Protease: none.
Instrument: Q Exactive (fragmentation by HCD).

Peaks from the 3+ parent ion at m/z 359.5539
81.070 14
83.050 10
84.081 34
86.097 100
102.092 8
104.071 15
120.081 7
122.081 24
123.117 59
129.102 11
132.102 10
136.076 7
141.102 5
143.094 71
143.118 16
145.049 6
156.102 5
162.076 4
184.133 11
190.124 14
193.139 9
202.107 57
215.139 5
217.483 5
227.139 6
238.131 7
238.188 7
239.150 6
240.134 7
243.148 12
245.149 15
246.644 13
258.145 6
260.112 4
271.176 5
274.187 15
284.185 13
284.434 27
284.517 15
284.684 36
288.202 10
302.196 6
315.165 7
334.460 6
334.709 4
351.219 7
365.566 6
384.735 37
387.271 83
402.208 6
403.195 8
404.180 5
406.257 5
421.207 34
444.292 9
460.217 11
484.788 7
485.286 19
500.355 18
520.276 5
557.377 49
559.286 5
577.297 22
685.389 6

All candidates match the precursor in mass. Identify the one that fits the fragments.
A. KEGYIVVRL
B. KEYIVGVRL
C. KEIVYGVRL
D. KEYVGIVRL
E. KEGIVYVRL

D

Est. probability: 99%
Fragment assignments: 132.102 -> y1, 288.202 -> y2, 387.271 -> y3, 500.355 -> y4, 557.377 -> y5, 258.145 -> b2, 421.207 -> b3, 520.276 -> b4, 577.297 -> b5, 271.176 -> y2-NH3, 240.134 -> b2-H2O, 403.195 -> b3-H2O, 404.180 -> b3-NH3, 559.286 -> b5-H2O, 84.081 -> imm(K-NH3), 86.097 -> imm(L/I), 136.076 -> imm(Y)